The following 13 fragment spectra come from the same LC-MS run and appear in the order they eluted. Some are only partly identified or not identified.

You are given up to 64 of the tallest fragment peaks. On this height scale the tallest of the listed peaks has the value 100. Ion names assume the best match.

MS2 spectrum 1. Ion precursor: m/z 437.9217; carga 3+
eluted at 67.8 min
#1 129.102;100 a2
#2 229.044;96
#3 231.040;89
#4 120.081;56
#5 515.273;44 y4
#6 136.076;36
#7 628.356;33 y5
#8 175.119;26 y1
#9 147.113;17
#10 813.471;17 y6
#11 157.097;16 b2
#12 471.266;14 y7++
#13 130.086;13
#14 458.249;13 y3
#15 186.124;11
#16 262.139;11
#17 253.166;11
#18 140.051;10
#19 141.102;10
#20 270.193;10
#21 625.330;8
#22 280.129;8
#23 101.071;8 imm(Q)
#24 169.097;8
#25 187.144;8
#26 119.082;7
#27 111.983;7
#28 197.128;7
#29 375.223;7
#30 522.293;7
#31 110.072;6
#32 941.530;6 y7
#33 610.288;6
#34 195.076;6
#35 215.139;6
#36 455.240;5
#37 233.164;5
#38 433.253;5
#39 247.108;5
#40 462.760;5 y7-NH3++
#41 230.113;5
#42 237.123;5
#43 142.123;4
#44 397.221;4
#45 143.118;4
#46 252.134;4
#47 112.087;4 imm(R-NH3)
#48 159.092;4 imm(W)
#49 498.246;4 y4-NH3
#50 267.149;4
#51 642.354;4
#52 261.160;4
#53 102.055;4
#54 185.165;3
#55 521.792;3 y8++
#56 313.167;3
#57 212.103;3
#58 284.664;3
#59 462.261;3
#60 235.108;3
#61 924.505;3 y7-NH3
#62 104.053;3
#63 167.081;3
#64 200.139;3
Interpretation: GVLTQK(cam)LGPWR [0.90]
Theoretical neutral mass: 1310.7459 Da | Explained intensity: 35% | Measured neutral mass: 1310.743 Da

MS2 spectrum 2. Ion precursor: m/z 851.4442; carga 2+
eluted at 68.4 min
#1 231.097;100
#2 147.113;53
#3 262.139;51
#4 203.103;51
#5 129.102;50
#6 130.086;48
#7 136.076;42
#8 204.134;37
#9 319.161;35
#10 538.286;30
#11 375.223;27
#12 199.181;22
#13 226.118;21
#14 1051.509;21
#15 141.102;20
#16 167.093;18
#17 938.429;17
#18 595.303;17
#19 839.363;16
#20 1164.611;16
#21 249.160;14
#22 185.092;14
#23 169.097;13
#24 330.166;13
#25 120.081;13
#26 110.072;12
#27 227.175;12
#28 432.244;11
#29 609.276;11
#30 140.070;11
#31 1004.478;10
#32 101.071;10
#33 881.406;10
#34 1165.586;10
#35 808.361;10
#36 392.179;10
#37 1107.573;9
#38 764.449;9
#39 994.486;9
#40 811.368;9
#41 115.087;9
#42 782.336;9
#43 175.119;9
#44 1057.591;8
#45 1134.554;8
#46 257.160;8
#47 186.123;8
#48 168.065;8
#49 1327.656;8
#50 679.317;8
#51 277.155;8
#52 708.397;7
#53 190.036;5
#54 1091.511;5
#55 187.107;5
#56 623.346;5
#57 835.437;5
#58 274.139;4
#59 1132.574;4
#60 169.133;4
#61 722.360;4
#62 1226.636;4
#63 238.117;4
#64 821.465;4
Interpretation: unassigned
Measured neutral mass: 1700.874 Da

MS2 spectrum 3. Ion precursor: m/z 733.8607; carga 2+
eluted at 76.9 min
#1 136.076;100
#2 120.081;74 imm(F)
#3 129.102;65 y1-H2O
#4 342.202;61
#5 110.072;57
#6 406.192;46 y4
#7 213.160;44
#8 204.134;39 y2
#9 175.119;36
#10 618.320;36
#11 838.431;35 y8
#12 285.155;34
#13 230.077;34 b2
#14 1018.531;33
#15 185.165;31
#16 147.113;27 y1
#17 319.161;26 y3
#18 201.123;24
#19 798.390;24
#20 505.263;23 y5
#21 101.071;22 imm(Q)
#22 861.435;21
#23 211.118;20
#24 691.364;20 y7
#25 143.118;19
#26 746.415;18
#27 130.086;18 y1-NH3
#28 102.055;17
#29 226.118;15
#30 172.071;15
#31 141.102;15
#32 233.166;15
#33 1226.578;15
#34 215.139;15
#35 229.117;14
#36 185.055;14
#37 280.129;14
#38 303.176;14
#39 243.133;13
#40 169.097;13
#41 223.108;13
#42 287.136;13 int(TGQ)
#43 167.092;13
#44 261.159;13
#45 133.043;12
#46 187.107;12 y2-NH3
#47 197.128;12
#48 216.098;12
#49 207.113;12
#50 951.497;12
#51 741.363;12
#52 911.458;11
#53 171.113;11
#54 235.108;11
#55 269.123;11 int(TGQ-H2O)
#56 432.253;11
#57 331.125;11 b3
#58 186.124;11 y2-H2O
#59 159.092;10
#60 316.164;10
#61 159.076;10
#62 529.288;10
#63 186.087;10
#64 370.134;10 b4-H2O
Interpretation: DNTGQIFSVVSN(deam)GK [0.99]
Theoretical neutral mass: 1465.7049 Da | Explained intensity: 34% | Protein match: Thrombospondin-1 (Thbs1, P35441) | Taxon: Mus musculus | Measured neutral mass: 1465.707 Da

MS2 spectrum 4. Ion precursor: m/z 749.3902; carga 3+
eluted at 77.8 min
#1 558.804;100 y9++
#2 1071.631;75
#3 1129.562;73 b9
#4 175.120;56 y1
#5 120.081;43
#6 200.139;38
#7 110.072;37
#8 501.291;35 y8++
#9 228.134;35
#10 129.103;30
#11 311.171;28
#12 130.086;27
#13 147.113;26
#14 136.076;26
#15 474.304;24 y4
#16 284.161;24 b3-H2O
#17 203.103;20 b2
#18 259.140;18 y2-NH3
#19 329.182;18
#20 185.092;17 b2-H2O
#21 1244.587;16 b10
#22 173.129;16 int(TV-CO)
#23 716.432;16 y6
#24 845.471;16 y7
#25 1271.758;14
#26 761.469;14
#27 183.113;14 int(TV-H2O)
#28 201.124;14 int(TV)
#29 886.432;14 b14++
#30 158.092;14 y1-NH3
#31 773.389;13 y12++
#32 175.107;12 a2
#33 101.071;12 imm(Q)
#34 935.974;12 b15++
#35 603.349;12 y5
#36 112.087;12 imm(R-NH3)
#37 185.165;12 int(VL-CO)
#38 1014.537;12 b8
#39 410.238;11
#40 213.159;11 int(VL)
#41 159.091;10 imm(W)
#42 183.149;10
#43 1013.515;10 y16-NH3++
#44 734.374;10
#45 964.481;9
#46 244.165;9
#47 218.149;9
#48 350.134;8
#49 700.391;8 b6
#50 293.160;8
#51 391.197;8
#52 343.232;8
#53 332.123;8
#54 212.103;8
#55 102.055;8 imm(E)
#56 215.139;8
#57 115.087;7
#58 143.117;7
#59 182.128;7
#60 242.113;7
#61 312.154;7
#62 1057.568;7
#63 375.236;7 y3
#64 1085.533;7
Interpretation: TTVLREWQDDRELEVVTR selected as M+1 [0.99]
Theoretical neutral mass: 2244.1499 Da | Explained intensity: 53% | Protein match: Urokinase plasminogen activator surface receptor (Plaur, P35456) | Taxon: Mus musculus | Measured neutral mass: 2245.149 Da (M+1 peak)

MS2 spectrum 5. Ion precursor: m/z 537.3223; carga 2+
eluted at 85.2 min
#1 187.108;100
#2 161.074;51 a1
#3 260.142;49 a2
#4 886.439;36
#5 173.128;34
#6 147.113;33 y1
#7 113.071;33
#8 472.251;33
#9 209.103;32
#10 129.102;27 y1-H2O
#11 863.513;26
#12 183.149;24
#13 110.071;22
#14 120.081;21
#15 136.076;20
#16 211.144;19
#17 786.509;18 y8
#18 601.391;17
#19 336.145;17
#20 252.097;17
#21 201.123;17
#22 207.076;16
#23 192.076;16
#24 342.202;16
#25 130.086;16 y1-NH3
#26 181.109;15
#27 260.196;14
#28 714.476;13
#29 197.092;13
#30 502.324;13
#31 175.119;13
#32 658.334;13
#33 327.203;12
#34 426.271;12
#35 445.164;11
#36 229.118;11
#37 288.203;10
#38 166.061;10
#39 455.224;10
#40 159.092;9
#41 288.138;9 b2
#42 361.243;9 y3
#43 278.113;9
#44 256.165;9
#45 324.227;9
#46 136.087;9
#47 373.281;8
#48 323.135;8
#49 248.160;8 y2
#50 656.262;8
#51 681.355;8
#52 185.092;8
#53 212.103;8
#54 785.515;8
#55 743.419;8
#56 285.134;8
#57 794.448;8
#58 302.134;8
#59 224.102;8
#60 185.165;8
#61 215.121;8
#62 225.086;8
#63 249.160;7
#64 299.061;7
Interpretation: (cam)-MVAAIAVLTK [0.30] / M(cam)VAAIAVLTK [0.05] / other [0.65]
Localization is not certain.
Measured neutral mass: 1072.630 Da

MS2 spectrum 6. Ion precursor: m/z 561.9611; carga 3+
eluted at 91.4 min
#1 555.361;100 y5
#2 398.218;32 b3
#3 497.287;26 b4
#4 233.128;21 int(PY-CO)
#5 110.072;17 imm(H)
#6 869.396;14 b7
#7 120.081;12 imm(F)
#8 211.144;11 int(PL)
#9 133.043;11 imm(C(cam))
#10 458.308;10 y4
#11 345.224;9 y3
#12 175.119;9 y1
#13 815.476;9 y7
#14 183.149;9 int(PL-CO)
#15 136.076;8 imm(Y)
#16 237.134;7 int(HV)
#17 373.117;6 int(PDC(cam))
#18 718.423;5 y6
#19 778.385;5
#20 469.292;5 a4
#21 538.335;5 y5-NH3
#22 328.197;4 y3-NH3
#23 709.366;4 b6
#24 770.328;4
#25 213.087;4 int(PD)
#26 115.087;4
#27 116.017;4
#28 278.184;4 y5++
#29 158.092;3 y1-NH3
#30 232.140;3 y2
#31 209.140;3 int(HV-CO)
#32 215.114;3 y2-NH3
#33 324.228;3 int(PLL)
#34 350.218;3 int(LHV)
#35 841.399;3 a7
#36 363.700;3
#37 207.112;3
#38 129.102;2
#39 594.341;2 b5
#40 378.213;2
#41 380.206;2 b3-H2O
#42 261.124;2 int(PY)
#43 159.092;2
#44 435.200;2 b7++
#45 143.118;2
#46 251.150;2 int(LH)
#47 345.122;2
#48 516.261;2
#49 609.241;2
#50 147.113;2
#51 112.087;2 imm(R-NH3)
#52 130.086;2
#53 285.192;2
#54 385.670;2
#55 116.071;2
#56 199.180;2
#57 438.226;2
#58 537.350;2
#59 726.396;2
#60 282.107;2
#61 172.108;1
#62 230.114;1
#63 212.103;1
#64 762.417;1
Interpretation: FLHVPDC(cam)PYPLLGR [0.99]
Theoretical neutral mass: 1682.8603 Da | Explained intensity: 87% | Measured neutral mass: 1682.861 Da

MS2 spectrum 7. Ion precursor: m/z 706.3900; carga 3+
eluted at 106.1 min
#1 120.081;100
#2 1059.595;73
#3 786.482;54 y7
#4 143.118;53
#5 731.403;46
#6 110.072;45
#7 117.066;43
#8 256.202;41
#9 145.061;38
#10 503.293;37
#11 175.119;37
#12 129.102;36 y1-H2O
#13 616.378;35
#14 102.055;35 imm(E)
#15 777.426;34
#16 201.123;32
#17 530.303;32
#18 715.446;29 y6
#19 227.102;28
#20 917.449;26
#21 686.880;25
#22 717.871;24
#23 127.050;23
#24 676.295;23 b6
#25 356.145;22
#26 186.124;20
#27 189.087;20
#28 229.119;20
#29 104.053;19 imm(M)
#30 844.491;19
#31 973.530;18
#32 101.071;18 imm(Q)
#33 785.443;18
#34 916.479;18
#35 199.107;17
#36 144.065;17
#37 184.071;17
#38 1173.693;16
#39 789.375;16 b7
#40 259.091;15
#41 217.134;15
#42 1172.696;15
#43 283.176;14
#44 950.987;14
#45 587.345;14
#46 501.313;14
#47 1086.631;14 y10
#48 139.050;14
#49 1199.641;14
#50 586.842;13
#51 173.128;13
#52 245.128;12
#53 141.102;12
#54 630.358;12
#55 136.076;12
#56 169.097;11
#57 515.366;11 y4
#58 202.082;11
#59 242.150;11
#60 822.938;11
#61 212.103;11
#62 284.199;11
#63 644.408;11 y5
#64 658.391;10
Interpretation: KMDDSVLQLSNVAAELVRK selected as M+1 [0.90]
Theoretical neutral mass: 2115.1358 Da | Explained intensity: 17% | Protein match: Sorting nexin-33 (Snx33, Q4VAA7) | Taxon: Mus musculus | Measured neutral mass: 2116.148 Da (M+1 peak)

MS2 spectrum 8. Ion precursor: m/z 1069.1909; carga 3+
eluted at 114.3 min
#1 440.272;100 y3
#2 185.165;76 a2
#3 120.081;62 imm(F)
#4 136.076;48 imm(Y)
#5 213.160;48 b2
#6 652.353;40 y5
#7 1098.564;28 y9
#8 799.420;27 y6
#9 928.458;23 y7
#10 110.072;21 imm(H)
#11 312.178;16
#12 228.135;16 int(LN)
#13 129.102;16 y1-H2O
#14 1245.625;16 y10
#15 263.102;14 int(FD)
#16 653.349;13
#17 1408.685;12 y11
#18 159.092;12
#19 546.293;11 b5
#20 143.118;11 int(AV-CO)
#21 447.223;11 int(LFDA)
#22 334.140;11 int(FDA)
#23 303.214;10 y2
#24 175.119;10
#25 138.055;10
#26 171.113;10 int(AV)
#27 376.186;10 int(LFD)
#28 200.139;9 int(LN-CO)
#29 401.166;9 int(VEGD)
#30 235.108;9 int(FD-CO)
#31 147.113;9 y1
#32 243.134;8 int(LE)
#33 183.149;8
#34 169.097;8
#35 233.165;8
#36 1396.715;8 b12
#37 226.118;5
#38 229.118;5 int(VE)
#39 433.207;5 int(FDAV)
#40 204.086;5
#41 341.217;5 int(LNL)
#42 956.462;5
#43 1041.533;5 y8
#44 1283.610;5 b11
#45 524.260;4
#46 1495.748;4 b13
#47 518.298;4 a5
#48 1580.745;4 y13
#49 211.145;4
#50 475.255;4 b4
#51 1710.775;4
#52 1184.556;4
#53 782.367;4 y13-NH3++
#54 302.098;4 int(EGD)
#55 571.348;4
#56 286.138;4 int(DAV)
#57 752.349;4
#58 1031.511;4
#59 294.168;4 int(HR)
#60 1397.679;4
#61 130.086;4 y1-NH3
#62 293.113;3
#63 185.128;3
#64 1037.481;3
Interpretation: VLFDAVC(cam)NHLNLVEGDYFGLEFPDHRK selected as M+1 [0.99]
Theoretical neutral mass: 3203.5499 Da | Explained intensity: 84% | Protein match: FERM, ARHGEF and pleckstrin domain-containing protein 1 (Farp1, F8VPU2) | Taxon: Mus musculus | Measured neutral mass: 3204.551 Da (M+1 peak)

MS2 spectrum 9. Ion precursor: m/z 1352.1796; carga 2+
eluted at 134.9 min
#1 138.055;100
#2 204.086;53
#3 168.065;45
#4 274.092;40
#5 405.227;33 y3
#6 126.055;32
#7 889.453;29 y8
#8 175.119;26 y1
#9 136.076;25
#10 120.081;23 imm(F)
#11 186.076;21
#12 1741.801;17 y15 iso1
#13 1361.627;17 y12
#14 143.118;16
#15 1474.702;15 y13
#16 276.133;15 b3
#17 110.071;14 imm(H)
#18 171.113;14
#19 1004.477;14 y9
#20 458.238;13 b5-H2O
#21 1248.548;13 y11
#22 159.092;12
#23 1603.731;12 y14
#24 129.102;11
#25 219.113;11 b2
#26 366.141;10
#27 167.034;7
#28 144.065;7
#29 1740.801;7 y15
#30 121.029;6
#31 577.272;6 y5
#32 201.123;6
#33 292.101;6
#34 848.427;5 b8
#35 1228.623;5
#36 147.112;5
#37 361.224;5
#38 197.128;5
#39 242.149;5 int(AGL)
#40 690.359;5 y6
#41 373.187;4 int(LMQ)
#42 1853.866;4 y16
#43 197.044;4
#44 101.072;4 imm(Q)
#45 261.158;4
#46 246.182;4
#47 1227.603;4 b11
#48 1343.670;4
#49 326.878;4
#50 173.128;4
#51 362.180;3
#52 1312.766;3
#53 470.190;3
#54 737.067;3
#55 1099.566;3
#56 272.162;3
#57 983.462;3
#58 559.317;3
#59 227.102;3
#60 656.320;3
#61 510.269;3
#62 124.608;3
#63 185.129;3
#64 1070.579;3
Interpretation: FAGLSLMQLHELLEDDAQLGDMVR selected as M+2 [0.99]
Theoretical neutral mass: 2700.3251 Da | Explained intensity: 37% | Protein match: Vacuolar protein sorting-associated protein 37B (Vps37b, Q8R0J7) | Taxon: Mus musculus | Measured neutral mass: 2702.345 Da (M+2 peak)

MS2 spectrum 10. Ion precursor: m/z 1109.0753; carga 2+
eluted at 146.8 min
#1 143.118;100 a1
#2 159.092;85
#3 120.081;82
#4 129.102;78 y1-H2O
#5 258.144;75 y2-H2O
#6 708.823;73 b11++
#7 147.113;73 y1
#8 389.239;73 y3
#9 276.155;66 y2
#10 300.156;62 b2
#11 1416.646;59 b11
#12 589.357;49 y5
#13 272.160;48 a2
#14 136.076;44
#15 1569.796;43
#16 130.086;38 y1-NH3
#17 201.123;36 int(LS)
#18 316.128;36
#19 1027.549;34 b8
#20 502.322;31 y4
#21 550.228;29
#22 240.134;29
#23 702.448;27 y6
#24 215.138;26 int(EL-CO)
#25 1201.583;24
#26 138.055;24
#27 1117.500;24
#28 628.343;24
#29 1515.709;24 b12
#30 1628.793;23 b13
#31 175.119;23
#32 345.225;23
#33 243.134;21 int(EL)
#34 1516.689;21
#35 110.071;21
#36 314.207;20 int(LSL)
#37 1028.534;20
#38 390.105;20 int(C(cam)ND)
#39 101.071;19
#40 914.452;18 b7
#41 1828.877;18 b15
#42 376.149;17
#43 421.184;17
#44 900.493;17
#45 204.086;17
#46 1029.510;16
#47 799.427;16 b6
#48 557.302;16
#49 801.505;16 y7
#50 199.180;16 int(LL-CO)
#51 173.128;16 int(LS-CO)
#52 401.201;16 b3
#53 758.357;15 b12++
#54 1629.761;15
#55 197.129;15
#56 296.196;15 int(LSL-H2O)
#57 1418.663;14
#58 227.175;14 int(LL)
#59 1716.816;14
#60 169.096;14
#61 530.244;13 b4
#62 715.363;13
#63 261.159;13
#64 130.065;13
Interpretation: (cam)-IETELRDIC(cam)NDVLSLLEK [0.55] / IE(cam)TELRDIC(cam)NDVLSLLEK [0.15] / other [0.30]
Localization is not certain.
Measured neutral mass: 2216.136 Da

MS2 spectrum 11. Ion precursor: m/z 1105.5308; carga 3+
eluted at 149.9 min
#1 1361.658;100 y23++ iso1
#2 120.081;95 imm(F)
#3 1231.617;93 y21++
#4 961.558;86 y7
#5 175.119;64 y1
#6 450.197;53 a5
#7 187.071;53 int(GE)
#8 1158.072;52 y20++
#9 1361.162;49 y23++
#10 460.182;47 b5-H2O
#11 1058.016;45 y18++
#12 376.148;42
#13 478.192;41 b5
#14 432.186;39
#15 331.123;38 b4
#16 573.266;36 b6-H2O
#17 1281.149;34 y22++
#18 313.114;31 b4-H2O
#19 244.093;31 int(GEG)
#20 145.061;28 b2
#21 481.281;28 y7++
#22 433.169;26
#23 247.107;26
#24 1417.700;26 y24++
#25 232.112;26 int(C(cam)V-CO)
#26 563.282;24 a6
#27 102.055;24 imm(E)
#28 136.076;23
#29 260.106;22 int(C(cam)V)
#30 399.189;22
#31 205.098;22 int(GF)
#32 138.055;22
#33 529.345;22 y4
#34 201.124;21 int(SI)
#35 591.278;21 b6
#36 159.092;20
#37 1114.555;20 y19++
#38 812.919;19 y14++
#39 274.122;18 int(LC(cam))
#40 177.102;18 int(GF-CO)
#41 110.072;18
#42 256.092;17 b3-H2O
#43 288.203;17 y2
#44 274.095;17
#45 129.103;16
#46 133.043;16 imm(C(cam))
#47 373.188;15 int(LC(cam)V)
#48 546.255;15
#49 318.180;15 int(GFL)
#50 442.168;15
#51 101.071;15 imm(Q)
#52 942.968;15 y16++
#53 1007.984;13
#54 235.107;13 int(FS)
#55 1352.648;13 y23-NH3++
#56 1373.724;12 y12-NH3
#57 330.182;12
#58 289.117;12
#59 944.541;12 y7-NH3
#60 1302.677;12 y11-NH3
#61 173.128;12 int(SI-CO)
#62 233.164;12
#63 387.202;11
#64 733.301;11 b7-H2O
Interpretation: SGEGFLC(cam)VFSITEMESFAATADFREQILR selected as M+3 [0.99]
Theoretical neutral mass: 3310.5638 Da | Explained intensity: 80% | Measured neutral mass: 3313.571 Da (M+3 peak)

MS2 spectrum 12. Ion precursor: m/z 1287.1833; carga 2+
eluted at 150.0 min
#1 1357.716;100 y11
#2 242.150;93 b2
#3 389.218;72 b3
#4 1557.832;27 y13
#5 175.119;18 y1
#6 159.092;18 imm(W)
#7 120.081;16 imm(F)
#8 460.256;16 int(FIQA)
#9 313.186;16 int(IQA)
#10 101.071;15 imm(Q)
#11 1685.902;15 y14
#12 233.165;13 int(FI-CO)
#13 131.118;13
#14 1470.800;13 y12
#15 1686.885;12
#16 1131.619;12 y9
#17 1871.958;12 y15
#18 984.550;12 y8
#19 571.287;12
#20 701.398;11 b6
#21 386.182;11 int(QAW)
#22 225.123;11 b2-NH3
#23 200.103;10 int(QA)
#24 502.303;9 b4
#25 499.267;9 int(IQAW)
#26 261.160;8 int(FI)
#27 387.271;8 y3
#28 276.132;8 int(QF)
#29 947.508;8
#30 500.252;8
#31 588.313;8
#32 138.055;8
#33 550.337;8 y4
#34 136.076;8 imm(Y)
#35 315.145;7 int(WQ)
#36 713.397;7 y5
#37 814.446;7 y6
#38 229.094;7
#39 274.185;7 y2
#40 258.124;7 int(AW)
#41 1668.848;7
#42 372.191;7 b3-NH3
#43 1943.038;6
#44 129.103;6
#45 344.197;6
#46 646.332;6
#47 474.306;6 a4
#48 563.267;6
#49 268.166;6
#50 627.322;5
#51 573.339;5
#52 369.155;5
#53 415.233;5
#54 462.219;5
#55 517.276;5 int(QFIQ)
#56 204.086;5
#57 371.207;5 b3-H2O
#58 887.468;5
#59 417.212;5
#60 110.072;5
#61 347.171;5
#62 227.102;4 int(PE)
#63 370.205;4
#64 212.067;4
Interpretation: LQFIQAWQSLPEFGLTYYLVR selected as M+1 [0.98]
Theoretical neutral mass: 2571.3526 Da | Explained intensity: 78% | Protein match: Fermitin family homolog 1 (Fermt1, P59113) | Taxon: Mus musculus | Measured neutral mass: 2572.352 Da (M+1 peak)

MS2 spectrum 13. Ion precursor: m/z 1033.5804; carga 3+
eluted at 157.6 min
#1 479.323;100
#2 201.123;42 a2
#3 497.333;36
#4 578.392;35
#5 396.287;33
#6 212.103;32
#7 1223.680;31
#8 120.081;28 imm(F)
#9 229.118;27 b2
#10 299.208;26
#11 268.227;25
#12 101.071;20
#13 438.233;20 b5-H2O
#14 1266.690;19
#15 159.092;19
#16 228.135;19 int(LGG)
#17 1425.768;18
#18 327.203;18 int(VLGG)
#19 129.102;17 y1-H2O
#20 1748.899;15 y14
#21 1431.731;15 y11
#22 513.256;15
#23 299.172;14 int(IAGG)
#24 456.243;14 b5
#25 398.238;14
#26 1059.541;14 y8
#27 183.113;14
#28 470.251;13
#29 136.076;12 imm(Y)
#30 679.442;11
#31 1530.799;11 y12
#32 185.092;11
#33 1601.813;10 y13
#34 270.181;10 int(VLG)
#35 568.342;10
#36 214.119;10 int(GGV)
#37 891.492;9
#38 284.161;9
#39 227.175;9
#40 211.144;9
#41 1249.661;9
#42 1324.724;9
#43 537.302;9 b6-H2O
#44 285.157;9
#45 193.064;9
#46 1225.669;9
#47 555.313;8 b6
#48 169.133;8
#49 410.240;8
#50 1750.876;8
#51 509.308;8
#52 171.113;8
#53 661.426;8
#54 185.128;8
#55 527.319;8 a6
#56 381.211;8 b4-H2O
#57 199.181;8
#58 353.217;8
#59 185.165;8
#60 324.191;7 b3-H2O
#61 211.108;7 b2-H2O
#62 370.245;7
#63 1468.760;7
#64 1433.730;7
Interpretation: EVLGGVIAGGLVGLIFAVC(cam)LVAFMLYRMK selected as M+2 [0.90]
Theoretical neutral mass: 3095.7102 Da | Explained intensity: 34% | Protein match: Syndecan-1 (Sdc1, P18828) | Taxon: Mus musculus | Measured neutral mass: 3097.719 Da (M+2 peak)

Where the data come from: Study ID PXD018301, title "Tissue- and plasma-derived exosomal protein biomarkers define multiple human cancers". The study covers Homo sapiens and Mus musculus. Cleavage enzyme: trypsin. The technique used to fragment the peptides was HCD.